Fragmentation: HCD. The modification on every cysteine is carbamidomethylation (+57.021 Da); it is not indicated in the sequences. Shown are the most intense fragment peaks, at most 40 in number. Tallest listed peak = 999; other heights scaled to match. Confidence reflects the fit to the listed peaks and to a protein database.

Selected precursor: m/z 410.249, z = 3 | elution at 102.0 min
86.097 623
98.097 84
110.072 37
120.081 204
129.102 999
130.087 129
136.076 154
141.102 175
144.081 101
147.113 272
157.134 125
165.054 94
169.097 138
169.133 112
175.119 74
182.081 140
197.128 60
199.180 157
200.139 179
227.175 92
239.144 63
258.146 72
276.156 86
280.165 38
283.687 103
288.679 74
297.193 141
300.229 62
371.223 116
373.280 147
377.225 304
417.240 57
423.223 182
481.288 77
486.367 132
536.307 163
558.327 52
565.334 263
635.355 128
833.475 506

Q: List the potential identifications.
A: VPAKPTVLFEK (99%)

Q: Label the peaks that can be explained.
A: 86.097 [L/I immonium] | 120.081 [F immonium] | 129.102 [y(1)-H2O] | 130.087 [y(1)-NH3] | 141.102 [PA-CO internal] | 147.113 [y(1)] | 169.097 [PA internal] | 169.133 [a(2)] | 197.128 [b(2)] | 200.139 [AK internal] | 258.146 [y(2)-H2O] | 276.156 [y(2)] | 288.679 [b(6)-H2O++] | 297.193 [PAK internal] | 377.225 [y(10)+++] | 417.240 [y(7)++] | 423.223 [y(3)] | 481.288 [y(8)++] | 536.307 [y(4)] | 558.327 [PTVLF internal] | 565.334 [y(10)++] | 833.475 [y(7)]